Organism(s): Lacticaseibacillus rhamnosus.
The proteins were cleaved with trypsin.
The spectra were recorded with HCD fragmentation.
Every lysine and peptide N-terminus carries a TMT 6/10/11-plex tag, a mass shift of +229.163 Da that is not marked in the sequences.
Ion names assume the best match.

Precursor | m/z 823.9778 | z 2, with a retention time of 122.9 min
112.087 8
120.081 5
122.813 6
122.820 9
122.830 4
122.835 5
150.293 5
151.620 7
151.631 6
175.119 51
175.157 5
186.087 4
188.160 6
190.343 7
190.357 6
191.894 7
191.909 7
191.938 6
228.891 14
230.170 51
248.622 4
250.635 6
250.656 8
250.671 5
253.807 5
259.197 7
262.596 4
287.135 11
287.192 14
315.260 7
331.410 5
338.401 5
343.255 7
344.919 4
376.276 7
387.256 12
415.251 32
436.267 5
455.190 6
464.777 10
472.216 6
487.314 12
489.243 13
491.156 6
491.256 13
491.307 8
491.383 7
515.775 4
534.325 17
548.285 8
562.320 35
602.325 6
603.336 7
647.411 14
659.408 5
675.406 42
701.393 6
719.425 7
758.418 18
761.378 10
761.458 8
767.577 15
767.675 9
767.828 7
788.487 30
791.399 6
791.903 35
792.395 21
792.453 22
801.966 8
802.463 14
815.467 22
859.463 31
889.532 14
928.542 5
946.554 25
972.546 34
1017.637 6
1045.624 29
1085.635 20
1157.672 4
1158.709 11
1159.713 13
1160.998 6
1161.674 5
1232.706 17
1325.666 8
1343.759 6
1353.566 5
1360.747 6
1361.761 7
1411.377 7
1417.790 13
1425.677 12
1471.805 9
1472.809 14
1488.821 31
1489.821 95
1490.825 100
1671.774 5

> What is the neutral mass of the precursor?
Take the m/z, subtract 1.00728, multiply what remains by 2, and you get 1645.941 Da.

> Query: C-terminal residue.
R (arginine).

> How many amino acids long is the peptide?
13 residues in total.

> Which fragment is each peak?
m/z 175.119: y1 +R
m/z 489.243: y4 +GQE
m/z 602.325: y5 +I
m/z 701.393: y6 +V
m/z 758.418: y7 +G
m/z 859.463: y8 +T
m/z 972.546: y9 +L
m/z 1085.635: y10 +I
m/z 1232.706: y11 +F
m/z 1360.747: y12 +Q
m/z 287.192: b1 +G
m/z 415.251: b2 +Q
m/z 562.320: b3 +F
m/z 675.406: b4 +I
m/z 788.487: b5 +L
m/z 889.532: b6 +T
m/z 946.554: b7 +G
m/z 1045.624: b8 +V
m/z 1158.709: b9 +I
m/z 287.135: y2-NH3
m/z 472.216: y4-NH3
m/z 928.542: b7-H2O
m/z 259.197: a1
m/z 387.256: a2
m/z 534.325: a3
m/z 647.411: a4
m/z 815.467: parent-NH3(2+)
m/z 112.087: imm R-NH3
m/z 120.081: imm F
m/z 230.170: whole tag
m/z 1159.713: b9 isotope
m/z 1361.761: y12 isotope

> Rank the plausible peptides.
GQFILTGVIGQER (near certain)